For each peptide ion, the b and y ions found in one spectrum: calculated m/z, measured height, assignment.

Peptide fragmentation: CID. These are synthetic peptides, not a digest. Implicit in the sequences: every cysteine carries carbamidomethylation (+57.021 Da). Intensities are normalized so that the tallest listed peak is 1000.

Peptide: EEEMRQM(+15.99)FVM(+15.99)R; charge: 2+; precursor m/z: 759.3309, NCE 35
259.092, 10 <b2>
322.154, 20 <y2>
338.142, 5 <b5++>
358.167, 24 <y5++>
388.135, 44 <b3>
402.171, 9 <b6++>
421.223, 43 <y3>
422.196, 2 <y6++>
475.689, 3 <b7++>
500.247, 43 <y7++>
519.176, 22 <b4>
549.223, 23 <b8++>
565.767, 1000 <y8++>
568.291, 98 <y4>
598.757, 673 <b9++>
630.288, 768 <y9++>
672.275, 49 <b10++>
675.277, 179 <b5>
694.810, 388 <y10++>
715.327, 220 <y5>
803.335, 52 <b6>
843.385, 133 <y6>
950.371, 50 <b7>
999.486, 3 <y7>
1097.439, 55 <b8>
1196.507, 107 <b9>
1343.543, 120 <b10>

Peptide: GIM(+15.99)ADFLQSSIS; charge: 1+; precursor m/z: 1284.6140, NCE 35
389.185, 17 <b4>
504.212, 48 <b5>
521.257, 30 <y5>
634.341, 32 <y6>
651.281, 75 <b6>
764.365, 327 <b7>
781.409, 72 <y7>
892.423, 425 <b8>
896.436, 18 <y8>
967.473, 11 <y9>
979.455, 439 <b9>
1066.487, 496 <b10>
1114.509, 66 <y10>
1179.571, 1000 <b11>

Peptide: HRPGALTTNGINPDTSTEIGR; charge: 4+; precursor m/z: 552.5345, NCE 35
173.116, 2 <y3++>
175.119, 9 <y1>
211.459, 2 <b6+++>
232.140, 39 <y2>
245.142, 2 <b7+++>
260.143, 1 <b5++>
288.161, 19 <y5++>
294.167, 10 <b2>
316.685, 4 <b6++>
331.677, 9 <y6++>
335.846, 13 <b10+++>
345.224, 94 <y3>
373.540, 140 <b11+++>
382.201, 24 <y7++>
391.220, 7 <b3>
411.555, 155 <b12+++>
417.733, 15 <b8++>
439.714, 11 <y8++>
448.242, 1 <b4>
474.267, 120 <y4>
474.754, 120 <b9++>
482.248, 49 <b14+++>
488.241, 266 <y9++>
503.265, 413 <b10++>
515.930, 304 <b15+++>
519.279, 12 <b5>
544.941, 172 <b16+++>
545.262, 172 <y10++>
559.807, 363 <b11++>
575.315, 96 <y5>
578.624, 8 <b17+++>
616.828, 1000 <b12++>
621.638, 36 <b18+++>
630.315, 3 <y12++>
632.363, 10 <b6>
659.333, 37 <b19+++>
662.347, 83 <y6>
665.355, 3 <b13++>
678.340, 29 <b20+++>
687.336, 9 <y13++>
690.691, 4 <y20+++>
722.868, 79 <b14++>
733.410, 5 <b7>
737.860, 1 <y14++>
763.394, 82 <y7>
773.392, 46 <b15++>
788.384, 2 <y15++>
816.908, 37 <b16++>
834.458, 1 <b8>
867.432, 6 <b17++>
878.421, 11 <y8>
880.445, 3 <y17++>
931.953, 50 <b18++>
948.501, 1 <b9>
957.482, 97 <y19++>
975.474, 91 <y9>
988.495, 1 <b19++>
1005.522, 4 <b10>
1017.006, 1 <b20++>
1035.532, 1 <y20++>
1089.517, 26 <y10>

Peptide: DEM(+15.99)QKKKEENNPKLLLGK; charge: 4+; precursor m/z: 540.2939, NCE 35
159.113, 1 <y3++>
204.134, 76 <y2>
215.655, 2 <y4++>
224.499, 1 <y6+++>
245.077, 90 <b2>
259.458, 10 <b6+++>
272.197, 10 <y5++>
302.157, 2 <b7+++>
317.218, 106 <y3>
336.244, 6 <y6++>
345.171, 5 <b8+++>
375.892, 8 <y10+++>
384.771, 156 <y7++>
388.185, 2 <b9+++>
388.684, 18 <b6++>
392.112, 26 <b3>
426.199, 11 <b10+++>
430.302, 120 <y4>
441.792, 13 <y8++>
452.731, 91 <b7++>
461.605, 326 <y12+++>
464.214, 19 <b11+++>
498.814, 257 <y9++>
517.253, 71 <b8++>
520.171, 1000 <b4>
543.386, 110 <y5>
547.002, 61 <y14+++>
563.335, 85 <y10++>
576.958, 84 <b14+++>
581.774, 59 <b9++>
589.688, 91 <y15+++>
614.652, 132 <b15+++>
627.856, 243 <y11++>
648.266, 19 <b5>
652.347, 182 <b16+++>
671.354, 272 <b17+++>
671.481, 272 <y6>
681.714, 35 <y17+++>
691.904, 256 <y12++>
695.817, 312 <b11++>
744.343, 83 <b12++>
755.951, 49 <y13++>
768.534, 73 <y7>
776.361, 101 <b6>
808.391, 107 <b13++>
819.999, 23 <y14++>
864.933, 102 <b14++>
882.577, 7 <y8>
904.456, 11 <b7>
921.475, 54 <b15++>
957.546, 1 <y16++>
978.017, 2 <b16++>
996.620, 5 <y9>
1006.528, 1 <b17++>
1033.498, 2 <b8>
1125.663, 3 <y10>
1162.541, 2 <b9>
1254.705, 3 <y11>
1276.584, 1 <b10>
1390.627, 2 <b11>
1487.679, 1 <b12>

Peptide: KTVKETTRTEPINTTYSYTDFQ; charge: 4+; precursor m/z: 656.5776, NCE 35
229.806, 1 <b6+++>
230.150, 1 <b2>
294.145, 77 <y2>
329.218, 2 <b3>
349.205, 1 <b9+++>
392.219, 5 <b10+++>
394.729, 1 <b7++>
409.172, 24 <y3>
424.570, 2 <b11+++>
457.313, 1 <b4>
462.265, 33 <b12+++>
472.780, 1 <b8++>
500.279, 34 <b13+++>
510.219, 67 <y4>
533.962, 91 <b14+++>
567.644, 179 <b15+++>
586.356, 6 <b5>
587.825, 11 <b10++>
621.999, 137 <b16+++>
636.351, 40 <b11++>
651.009, 1 <b17+++>
673.283, 73 <y5>
687.404, 6 <b6>
692.893, 71 <b12++>
705.364, 65 <b18+++>
739.046, 173 <b19+++>
749.915, 52 <b13++>
760.315, 193 <y6>
765.697, 70 <y19+++>
777.389, 465 <b20+++>
788.451, 23 <b7>
798.720, 2 <y20+++>
800.439, 66 <b14++>
826.411, 1000 <b21+++>
850.963, 197 <b15++>
923.378, 173 <y7>
932.494, 81 <b16++>
944.552, 2 <b8>
968.950, 1 <y16++>
976.010, 21 <b17++>
1019.474, 1 <y17++>
1024.426, 13 <y8>
1045.600, 1 <b9>
1057.542, 10 <b18++>
1083.995, 1 <y18++>
1125.474, 5 <y9>
1165.579, 74 <b20++>
1197.577, 1 <y20++>
1239.516, 3 <y10>

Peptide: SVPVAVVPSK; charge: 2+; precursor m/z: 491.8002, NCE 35
147.113, 7 <y1>
234.145, 6 <y2>
300.689, 1 <y6++>
350.224, 2 <y7++>
383.229, 25 <b4>
430.266, 212 <y4>
448.284, 9 <y9++>
454.266, 65 <b5>
529.334, 141 <y5>
553.334, 153 <b6>
600.372, 325 <y6>
652.403, 88 <b7>
699.440, 59 <y7>
749.456, 5 <b8>
796.493, 1000 <y8>
836.488, 28 <b9>
895.561, 1 <y9>